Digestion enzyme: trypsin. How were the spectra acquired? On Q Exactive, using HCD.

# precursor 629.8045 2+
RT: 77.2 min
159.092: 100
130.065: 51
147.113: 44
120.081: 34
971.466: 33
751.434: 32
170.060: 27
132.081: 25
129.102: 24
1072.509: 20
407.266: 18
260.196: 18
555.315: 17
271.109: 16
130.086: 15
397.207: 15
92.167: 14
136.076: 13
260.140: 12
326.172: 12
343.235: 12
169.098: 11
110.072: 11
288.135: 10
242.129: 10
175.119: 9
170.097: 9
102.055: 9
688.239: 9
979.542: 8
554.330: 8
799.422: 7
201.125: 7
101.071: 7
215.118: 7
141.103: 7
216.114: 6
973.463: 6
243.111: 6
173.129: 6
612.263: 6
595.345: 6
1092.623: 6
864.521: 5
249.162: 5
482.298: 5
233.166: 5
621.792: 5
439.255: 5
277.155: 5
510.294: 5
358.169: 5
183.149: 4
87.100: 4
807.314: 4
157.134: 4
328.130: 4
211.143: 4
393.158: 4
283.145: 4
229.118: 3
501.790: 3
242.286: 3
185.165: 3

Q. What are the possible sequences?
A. WTGDNMFFIK
How sure: very high
Also possible: none

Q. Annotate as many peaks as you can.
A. 120.081 is F immonium | 129.102 is y1-H2O | 130.086 is y1-NH3 | 147.113 is y1 | 159.092 is W immonium | 260.140 is a2 | 260.196 is y2 | 288.135 is b2 | 393.158 is internal-NMF | 407.266 is y3 | 554.330 is y4 | 688.239 is b6-NH3 | 799.422 is y6 | 971.466 is y8 | 1072.509 is y9

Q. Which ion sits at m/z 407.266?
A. The ion y3 accounts for m/z 407.266: the last 3 residues (FIK), charge 1+.

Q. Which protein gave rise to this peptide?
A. Oxidation resistance protein 1 (Oxr1, Q4KMM3), residues 801 to 810.

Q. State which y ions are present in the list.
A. y1, y2, y3, y4, y6, y8 and y9.

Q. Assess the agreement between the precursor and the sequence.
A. The mass error is +7.3 ppm, as the calculated m/z is 629.7999.